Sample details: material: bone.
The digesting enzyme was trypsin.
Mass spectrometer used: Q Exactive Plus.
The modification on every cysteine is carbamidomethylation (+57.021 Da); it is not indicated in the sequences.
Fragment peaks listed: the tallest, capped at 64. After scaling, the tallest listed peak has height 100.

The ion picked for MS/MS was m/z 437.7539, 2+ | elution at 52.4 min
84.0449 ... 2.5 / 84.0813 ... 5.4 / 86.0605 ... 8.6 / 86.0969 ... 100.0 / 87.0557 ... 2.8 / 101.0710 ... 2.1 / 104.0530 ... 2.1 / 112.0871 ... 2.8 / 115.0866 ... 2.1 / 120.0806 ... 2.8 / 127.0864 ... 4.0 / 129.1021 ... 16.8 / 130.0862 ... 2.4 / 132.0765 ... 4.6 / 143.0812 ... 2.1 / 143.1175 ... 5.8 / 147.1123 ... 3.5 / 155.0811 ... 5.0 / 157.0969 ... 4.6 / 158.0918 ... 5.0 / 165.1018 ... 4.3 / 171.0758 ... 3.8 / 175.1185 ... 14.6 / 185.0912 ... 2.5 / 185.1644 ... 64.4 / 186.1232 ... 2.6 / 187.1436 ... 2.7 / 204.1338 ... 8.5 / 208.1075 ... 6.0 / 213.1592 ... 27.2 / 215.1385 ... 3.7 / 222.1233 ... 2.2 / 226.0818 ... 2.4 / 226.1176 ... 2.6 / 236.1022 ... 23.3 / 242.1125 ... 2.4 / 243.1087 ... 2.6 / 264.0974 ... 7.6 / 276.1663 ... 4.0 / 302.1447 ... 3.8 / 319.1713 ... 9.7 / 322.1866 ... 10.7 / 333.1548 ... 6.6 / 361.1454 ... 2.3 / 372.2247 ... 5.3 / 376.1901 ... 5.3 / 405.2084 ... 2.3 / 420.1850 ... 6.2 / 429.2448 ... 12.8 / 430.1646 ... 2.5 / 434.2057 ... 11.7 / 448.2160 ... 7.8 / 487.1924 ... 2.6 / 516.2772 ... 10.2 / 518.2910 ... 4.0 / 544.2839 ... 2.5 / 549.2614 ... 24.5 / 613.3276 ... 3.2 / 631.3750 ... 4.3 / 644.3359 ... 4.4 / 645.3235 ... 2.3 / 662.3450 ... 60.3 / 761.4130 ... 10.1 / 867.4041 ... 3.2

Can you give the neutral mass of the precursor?
Neutral mass = 2 × (m/z − 1.00728) = 873.493 Da.

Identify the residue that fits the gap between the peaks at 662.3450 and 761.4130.
The two peaks differ by 99.0680; this matches valine (V), residue mass 99.0684.

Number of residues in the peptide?
8 amino acid residues.

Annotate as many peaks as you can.
86.0969 imm L/I; 185.1644 a2; 662.3450 y6; 213.1592 b2; 549.2614 y5; 175.1185 y1; 761.4130 y7; 319.1713 y3; 448.2160 y4; 158.0918 y1-NH3; 644.3359 y6-H2O; 302.1447 y3-NH3; 215.1385 int LT; 112.0871 imm R-NH3; 187.1436 int LT-CO; 84.0449 imm E-H2O; 645.3235 y6-NH3

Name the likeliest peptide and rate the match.
* IVLTESGR: 0.99

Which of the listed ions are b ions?
b2.

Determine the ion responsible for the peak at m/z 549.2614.
mz=549.2614; ion=y5; description=the last 5 residues (TESGR), charge 1+

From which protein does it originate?
Pyruvate kinase (PKM, A0A452SM85, Ursus americanus), residues 429 to 436; number of other genes with the same peptide: 6.

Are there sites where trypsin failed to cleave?
Missed sites: 0.